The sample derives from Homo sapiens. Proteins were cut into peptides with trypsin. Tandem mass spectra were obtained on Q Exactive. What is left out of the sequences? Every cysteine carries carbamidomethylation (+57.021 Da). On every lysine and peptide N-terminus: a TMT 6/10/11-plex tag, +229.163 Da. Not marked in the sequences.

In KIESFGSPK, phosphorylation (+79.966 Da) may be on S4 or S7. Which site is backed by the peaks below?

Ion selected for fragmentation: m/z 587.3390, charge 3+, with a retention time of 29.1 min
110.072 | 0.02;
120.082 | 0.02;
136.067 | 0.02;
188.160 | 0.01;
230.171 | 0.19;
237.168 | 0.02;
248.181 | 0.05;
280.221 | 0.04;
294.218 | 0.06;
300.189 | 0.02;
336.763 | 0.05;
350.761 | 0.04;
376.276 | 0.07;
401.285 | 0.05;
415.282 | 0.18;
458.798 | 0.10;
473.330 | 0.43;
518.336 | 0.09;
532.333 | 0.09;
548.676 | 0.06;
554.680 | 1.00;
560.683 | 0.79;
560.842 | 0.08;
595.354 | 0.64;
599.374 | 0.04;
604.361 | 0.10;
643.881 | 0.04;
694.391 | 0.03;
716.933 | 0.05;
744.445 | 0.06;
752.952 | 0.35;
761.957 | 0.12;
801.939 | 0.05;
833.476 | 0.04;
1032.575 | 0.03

Fits S7, not S4: b4^2+ at 458.798, b5^2+ at 532.333 and b6^2+ at 560.842. The answer is S7, corresponding to KIESFGS[+79.9663]PK.

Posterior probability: 0.99
Labelled peaks: {"precursor-98^3+": 554.680, "b7-98^2+": 595.354, "y2": 473.330, "intact tag": 230.171, "b3^2+": 415.282, "b4^2+": 458.798, "b5^2+": 532.333, "b6^2+": 560.842, "y1": 376.276, "b1^2+": 294.218, "y4-98": 599.374, "y6-98": 833.476, "b8-98^2+": 643.881, "b2^2+": 350.761, "y4-98^2+": 300.189, "Imm-F": 120.082, "y2^2+": 237.168}